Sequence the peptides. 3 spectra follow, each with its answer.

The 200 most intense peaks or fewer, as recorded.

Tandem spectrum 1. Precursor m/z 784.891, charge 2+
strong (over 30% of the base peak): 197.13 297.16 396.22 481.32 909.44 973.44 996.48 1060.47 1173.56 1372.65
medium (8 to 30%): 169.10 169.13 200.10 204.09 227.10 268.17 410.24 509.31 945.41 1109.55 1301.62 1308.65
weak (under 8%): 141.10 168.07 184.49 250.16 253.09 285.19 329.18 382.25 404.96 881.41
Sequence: VPAQISPEGRAAM[+15.9949]EP
How sure: 90%
Modified residues: oxidation on M13
Matched intensity: 91%
Bond coverage: 5 of 14
Measured neutral mass: 1567.767 Da
Peak assignments: 141.10 (PA-CO internal); 169.10 (PA internal); 169.13 (a2); 197.13 (b2); 200.10 (AQ internal); 227.10 (y2-H2O); 250.16 (b3-H2O); 268.17 (b3); 297.16 (PAQ internal); 329.18 (QIS internal); 396.22 (b4); 410.24 (PAQI internal); 481.32 (a5); 509.31 (b5); 909.44 (y9-CH4SO); 973.44 (y9); 996.48 (y10-CH4SO); 1060.47 (y10); 1109.55 (y11-CH4SO); 1173.56 (y11); 1301.62 (y12); 1308.65 (y13-CH4SO); 1372.65 (y13)

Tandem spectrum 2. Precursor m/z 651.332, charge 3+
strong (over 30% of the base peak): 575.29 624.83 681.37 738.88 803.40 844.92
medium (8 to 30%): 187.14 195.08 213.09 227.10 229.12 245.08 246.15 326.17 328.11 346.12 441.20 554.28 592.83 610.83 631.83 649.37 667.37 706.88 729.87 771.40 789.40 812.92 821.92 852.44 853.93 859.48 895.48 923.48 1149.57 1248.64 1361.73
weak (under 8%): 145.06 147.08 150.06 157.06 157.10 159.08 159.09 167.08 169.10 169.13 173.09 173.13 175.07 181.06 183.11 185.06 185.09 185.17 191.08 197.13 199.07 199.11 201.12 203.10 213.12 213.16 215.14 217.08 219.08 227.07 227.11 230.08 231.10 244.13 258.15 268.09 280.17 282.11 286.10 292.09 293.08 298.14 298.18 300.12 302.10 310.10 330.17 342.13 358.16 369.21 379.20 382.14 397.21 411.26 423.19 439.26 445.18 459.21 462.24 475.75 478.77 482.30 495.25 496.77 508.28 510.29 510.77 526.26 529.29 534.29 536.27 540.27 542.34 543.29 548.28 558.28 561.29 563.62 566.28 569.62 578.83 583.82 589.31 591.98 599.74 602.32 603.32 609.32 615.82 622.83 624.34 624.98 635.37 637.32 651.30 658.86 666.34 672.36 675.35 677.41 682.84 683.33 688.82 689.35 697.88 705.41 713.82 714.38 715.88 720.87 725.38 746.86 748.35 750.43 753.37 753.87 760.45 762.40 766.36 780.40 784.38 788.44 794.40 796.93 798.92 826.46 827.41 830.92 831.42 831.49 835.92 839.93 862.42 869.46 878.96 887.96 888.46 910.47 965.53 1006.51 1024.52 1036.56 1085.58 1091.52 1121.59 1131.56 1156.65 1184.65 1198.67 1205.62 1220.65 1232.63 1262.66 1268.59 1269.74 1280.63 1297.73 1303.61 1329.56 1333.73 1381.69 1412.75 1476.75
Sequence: VGTKRYM[+15.9949]APEVLDETIN
How sure: 95%
Modified residues: oxidation on M7
Matched intensity: 63%
Bond coverage: 13 of 16
Measured neutral mass: 1950.974 Da
Peak assignments: 157.10 (b2); 159.08 (GT internal); 169.10 (AP internal); 185.17 (VL-CO internal); 187.14 (TI-CO internal); 197.13 (TI-H2O internal); 199.11 (PE-CO internal); 203.10 (ET-CO internal); 213.09 (ET-H2O internal); 213.16 (VL internal); 215.14 (TI internal); 217.08 (DE-CO internal); 219.08 (M[+15.9949]A internal); 227.07 (DE-H2O internal); 227.10 (PE internal); 229.12 (y2-NH3); 231.10 (ET internal); 245.08 (DE internal); 246.15 (y2); 258.15 (b3); 298.14 (APE internal); 326.17 (PEV internal); 328.11 (DET-H2O internal); 330.17 (y3-NH3); 346.12 (DET internal); 358.16 (LDE internal); 369.21 (b4-NH3); 382.14 (YM[+15.9949]A internal); 397.21 (APEV internal); 439.26 (PEVL internal); 445.18 (M[+15.9949]APE internal); 459.21 (y4-NH3); 462.24 (b8²⁺); 510.77 (b9²⁺); 542.34 (b5); 554.28 (PEVLD internal); 566.28 (b10-H2O²⁺); 575.29 (b10²⁺); 615.82 (b11-H2O²⁺); 624.83 (b11²⁺); 672.36 (b12-H2O²⁺); 677.41 (a6); 681.37 (b12²⁺); 683.33 (PEVLDE internal); 705.41 (b6); 729.87 (b13-H2O²⁺); 738.88 (b13²⁺); 788.44 (b7-CH4SO); 794.40 (b14-H2O²⁺); 844.92 (b15-H2O²⁺); 852.44 (b7); 853.93 (b15²⁺); 859.48 (b8-CH4SO); 895.48 (a8); 910.47 (b16²⁺); 923.48 (b8); 1085.58 (b10-CH4SO); 1131.56 (b10-H2O); 1149.57 (b10); 1184.65 (b11-CH4SO); 1220.65 (a11); 1248.64 (b11); 1297.73 (b12-CH4SO); 1333.73 (a12); 1361.73 (b12); 1412.75 (b13-CH4SO); 1476.75 (b13)

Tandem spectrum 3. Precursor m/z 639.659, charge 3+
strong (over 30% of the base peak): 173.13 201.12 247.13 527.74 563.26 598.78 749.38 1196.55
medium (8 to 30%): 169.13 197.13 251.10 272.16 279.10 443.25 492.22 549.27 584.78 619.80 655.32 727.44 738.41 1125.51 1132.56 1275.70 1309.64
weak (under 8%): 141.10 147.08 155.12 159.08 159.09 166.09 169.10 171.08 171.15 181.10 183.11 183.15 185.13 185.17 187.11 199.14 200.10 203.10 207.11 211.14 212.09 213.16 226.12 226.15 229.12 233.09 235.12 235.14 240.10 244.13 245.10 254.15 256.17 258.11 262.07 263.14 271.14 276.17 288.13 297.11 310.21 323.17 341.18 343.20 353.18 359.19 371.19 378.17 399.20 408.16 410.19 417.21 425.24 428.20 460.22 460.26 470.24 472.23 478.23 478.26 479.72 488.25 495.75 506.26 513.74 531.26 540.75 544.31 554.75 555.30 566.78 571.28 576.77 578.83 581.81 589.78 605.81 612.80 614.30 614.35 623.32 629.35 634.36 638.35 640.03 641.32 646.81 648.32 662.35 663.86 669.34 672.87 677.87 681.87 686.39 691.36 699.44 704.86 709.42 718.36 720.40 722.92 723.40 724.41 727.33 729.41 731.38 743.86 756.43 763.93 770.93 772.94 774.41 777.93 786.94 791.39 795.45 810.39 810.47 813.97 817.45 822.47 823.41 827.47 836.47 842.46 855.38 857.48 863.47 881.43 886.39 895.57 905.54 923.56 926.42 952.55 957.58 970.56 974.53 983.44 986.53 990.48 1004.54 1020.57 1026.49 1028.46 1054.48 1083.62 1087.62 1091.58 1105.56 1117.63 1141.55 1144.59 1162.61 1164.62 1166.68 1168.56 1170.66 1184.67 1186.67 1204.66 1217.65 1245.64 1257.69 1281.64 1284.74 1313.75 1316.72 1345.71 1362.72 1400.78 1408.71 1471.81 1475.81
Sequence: APM[+15.9949]YYRGAQAAIVVYDI
How sure: 99%
Modified residues: oxidation on M3
Matched intensity: 47%
Bond coverage: 11 of 16
Measured neutral mass: 1915.955 Da
Peak assignments: 141.10 (a2); 169.10 (b2); 171.15 (VV-CO internal); 185.13 (AI internal); 185.17 (IV-CO internal); 199.14 (VV internal); 200.10 (AQ internal); 213.16 (IV internal); 229.12 (y2-H2O); 235.14 (VY-CO internal); 245.10 (PM[+15.9949] internal); 247.13 (y2); 251.10 (YD-CO internal); 256.17 (AAI internal); 263.14 (VY internal); 271.14 (AQA internal); 279.10 (YD internal); 288.13 (a3); 378.17 (VYD internal); 408.16 (PM[+15.9949]Y internal); 410.19 (y3); 428.20 (b7²⁺); 527.74 (b9²⁺); 554.75 (b10-NH3²⁺); 563.26 (b10²⁺); 589.78 (b11-H2O²⁺); 598.78 (b11²⁺); 629.35 (y12-H2O²⁺); 646.81 (b12-NH3²⁺); 655.32 (b12²⁺); 704.86 (b13²⁺); 791.39 (b7-CH4SO); 855.38 (b7); 926.42 (b8); 990.48 (b9-CH4SO); 1054.48 (b9); 1125.51 (b10); 1132.56 (b11-CH4SO); 1168.56 (a11); 1196.55 (b11); 1245.64 (b12-CH4SO); 1257.69 (y12-H2O); 1275.70 (y12); 1281.64 (a12); 1309.64 (b12); 1408.71 (b13)

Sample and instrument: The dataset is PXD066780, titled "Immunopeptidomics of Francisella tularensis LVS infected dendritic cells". MHC-II (I-Ab) complexes were immunoprecipitated with Y-3P antibody, acid-eluted and cleaned by SCX and C18 solid-phase extraction. Bacterial pellets were lysed in SDC and digested with Lys-C/trypsin. Nano-LC C18 reversed phase with positive-mode HCD DDA on a Q Exactive. Digestion protocol: none (no protease). Instrument: Q Exactive.